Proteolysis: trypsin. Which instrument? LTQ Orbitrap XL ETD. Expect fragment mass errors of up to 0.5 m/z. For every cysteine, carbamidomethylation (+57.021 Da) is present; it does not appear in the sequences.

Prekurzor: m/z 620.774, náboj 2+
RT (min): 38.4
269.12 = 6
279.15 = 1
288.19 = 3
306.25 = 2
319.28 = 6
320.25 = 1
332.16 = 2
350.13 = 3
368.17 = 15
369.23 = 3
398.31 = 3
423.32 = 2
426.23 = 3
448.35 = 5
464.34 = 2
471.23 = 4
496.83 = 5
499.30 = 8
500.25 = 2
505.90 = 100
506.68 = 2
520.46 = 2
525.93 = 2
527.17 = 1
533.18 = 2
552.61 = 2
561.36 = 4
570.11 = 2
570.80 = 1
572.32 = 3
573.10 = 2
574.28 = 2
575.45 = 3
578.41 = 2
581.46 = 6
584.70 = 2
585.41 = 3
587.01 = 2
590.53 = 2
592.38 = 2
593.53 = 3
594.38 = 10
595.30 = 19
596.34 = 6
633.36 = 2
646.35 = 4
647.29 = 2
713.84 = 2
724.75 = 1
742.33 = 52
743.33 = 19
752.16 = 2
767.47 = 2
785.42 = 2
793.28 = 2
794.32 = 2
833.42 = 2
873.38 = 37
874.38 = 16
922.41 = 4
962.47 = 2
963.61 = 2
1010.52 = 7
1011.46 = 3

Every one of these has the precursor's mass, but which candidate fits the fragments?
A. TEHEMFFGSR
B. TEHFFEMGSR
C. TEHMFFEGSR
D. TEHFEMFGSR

Selected: C, TEHMFFEGSR. Ion matches (b and y): 8 for A, 7 for B, 13 for C and 7 for D.

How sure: very strong
Peak assignments: 319.28 (y3) | 350.13 (b3-H2O) | 368.17 (b3) | 369.23 (b3 isotope) | 448.35 (y4) | 471.23 (a4) | 499.30 (b4) | 500.25 (b4 isotope) | 505.90 (y8++) | 595.30 (y5) | 596.34 (y5 isotope) | 646.35 (b5) | 647.29 (b5 isotope) | 742.33 (y6) | 743.33 (y6 isotope) | 793.28 (b6) | 873.38 (y7) | 874.38 (y7 isotope) | 922.41 (b7) | 1010.52 (y8) | 1011.46 (y8 isotope)